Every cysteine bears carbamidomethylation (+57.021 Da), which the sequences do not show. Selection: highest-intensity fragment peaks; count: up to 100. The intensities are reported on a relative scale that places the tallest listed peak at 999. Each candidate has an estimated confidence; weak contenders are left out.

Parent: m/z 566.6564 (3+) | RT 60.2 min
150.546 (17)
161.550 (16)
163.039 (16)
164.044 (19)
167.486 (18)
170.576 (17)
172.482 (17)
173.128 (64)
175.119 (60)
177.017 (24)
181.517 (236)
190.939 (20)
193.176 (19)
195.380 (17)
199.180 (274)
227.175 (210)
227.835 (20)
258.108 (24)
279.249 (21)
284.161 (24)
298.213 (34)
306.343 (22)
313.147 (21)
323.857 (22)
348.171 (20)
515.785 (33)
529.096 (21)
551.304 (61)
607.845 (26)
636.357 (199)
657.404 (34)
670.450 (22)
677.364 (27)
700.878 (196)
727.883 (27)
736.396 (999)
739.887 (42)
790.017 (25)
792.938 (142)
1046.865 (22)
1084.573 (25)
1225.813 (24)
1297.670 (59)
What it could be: {"LLAEGLAGLRELATDR": "99%"}
Modifications: none
Elemental formula: C73H128N22O24
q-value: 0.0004
Taxon: Chlamydomonas reinhardtii
Order not shown by the fragments: G8-D15
Assigned peaks: 175.119 y1, 199.180 a2, 227.175 b2, 258.108 int. AEG, 298.213 b3, 515.785 y9^2, 551.304 y10^2, 607.845 y11^2, 636.357 y12^2, 700.878 y13^2, 727.883 y14-NH3^2, 736.396 y14^2, 792.938 y15^2, 1084.573 y10-NH3

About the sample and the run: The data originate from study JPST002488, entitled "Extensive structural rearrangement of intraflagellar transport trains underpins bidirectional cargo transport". The sample was sourced from Chlamydomonas reinhardtii. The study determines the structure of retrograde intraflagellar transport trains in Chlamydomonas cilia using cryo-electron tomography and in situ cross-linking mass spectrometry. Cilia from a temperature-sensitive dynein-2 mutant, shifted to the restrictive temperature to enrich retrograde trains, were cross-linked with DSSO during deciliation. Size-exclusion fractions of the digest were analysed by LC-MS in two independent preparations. Sample conditions: strain: CC-4422 (dhc1b-3, mt+); genotype: dhc1b-3 temperature-sensitive dynein-2 heavy chain mutant; material: cilia; treatment: 34 °C for 10 hours, in situ DSSO cross-linking; medium: Tris-acetate-phosphate (TAP); extract: DSSO cross-linked peptides, size exclusion chromatography fraction; fraction: SEC C4. Enzyme used for proteolysis: trypsin. Data acquired on Orbitrap Eclipse.